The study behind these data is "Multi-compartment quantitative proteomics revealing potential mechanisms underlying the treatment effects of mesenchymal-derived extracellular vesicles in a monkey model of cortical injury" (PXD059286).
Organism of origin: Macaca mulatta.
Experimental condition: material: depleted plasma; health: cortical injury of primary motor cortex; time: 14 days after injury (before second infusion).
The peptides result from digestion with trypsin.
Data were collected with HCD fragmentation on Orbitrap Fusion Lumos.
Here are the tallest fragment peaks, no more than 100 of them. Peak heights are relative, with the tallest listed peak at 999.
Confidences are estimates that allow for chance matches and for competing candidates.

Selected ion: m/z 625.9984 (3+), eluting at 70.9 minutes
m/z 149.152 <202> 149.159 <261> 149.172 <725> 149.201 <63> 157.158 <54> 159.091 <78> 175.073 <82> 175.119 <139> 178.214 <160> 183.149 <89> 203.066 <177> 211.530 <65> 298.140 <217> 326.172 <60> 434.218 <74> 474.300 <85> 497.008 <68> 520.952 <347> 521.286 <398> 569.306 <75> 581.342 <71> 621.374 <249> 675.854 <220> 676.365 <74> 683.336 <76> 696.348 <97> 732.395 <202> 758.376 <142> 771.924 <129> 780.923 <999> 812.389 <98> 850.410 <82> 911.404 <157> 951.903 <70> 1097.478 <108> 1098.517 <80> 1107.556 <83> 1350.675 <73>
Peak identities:
780.923,y13²⁺
521.286,y13³⁺ iso1
520.952,y13³⁺
621.374,y5
675.854,y11²⁺
298.140,b3-H2O
732.395,y12²⁺
203.066,b2
175.119,y1
771.924,y13-H2O²⁺
474.300,y4
175.073,a2
683.336,int(PLDKDN)
326.172,int(PLD)
Sequence: DSLPLDKDNEKFLSVR
Posterior probability: 99%
Molecular formula: C82H134N22O28 | Calculated monoisotopic mass: 1874.9738 Da | Error: -0.2 ppm | Share of listed intensity explained: 53% | Bonds covered: 7 of 15 | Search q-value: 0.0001 | Stretches of unproven order: D1-S2, D6-K11, L13-V15